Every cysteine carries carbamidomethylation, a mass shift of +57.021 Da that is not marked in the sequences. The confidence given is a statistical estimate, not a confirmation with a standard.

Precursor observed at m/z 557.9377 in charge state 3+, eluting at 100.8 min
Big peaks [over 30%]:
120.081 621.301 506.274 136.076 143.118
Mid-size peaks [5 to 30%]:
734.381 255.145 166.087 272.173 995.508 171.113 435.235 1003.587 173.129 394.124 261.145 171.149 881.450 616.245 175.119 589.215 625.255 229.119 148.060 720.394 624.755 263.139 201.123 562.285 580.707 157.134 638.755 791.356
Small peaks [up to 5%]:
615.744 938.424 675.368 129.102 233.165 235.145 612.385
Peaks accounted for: y1 at 175.119, y2 at 272.173, y3 at 435.235, y4 at 506.274, y5 at 621.301, y6 at 734.381, y7 at 881.450, y8 at 995.508, b2 at 171.113, b7 at 791.356, b8 at 938.424, y2-NH3 at 255.145, a2 at 143.118, LD-CO internal at 201.123, LD internal at 229.119, DDY internal at 394.124, immonium F at 120.081, immonium Y at 136.076
Peptide call: AVDDYLNFLDAYPR - 99%
Bond coverage: 9 of 13 | Stretches of unproven order: A1-V2, D3-L6

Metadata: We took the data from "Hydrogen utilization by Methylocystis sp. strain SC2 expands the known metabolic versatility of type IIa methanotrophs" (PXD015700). The sample was sourced from Methylocystis hydrogenophila. Sample conditions: strain: SC2; material: cells. Enzyme: trypsin. The mass spectrometer used for acquisition was Q Exactive.